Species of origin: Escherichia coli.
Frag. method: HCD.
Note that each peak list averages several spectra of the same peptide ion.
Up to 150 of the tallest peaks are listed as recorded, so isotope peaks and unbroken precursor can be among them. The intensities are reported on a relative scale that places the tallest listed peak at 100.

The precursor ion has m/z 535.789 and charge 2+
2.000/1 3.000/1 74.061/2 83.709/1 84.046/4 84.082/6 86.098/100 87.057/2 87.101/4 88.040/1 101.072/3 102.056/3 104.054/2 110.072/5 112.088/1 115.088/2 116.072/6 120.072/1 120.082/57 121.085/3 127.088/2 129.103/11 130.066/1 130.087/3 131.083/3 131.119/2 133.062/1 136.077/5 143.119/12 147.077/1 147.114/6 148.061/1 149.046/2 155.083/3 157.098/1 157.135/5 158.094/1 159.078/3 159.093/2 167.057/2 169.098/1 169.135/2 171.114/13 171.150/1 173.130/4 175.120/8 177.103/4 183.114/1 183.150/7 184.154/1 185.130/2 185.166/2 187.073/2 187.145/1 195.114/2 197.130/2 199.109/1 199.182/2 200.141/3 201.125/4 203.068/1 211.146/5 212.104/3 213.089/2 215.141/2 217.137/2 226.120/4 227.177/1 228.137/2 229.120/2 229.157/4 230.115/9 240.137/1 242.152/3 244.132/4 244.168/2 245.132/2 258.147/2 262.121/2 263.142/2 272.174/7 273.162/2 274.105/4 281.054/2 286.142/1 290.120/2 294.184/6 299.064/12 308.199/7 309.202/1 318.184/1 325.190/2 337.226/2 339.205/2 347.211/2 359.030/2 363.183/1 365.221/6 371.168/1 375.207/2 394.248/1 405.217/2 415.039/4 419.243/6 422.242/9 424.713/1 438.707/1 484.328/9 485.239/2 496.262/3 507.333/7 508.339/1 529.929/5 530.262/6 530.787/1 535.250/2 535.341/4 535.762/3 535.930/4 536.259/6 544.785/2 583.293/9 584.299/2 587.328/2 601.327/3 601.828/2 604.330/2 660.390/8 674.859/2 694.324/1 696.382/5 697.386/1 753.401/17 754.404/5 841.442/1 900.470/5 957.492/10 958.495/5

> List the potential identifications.
LGFGLSMAFK - high, 99%

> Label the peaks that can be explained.
y1+ (147.11); y2+ (294.18); y3+ (365.22); y4+ (496.26); y5+ (583.29); y6+ (696.38); y7+ (753.40); y8+ (900.47); y9+ (957.49); b2+ (171.11); b3+ (318.18); b4+ (375.21); y1-H2O+ (129.10); y1-NH3+ (130.09); y3-H2O+ (347.21); a2+ (143.12); internal LS-CO (173.13); internal LS-H2O (183.11); internal LS (201.13); internal GLS-H2O (240.14); internal GLS (258.15); internal GFG (262.12); internal SMA (290.12); internal FGLS (405.22); imm. K-NH3 (84.08); imm. L/I (86.10); imm. M (104.05); imm. F (120.08); imm. L/I iso1 (87.10); imm. F iso1 (121.09); y5+ iso1 (584.30); y6+ iso1 (697.39); y7+ iso1 (754.40); y9+ iso1 (958.50)

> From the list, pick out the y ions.
y1, y2, y3, y4, y5, y6, y7, y8 and y9.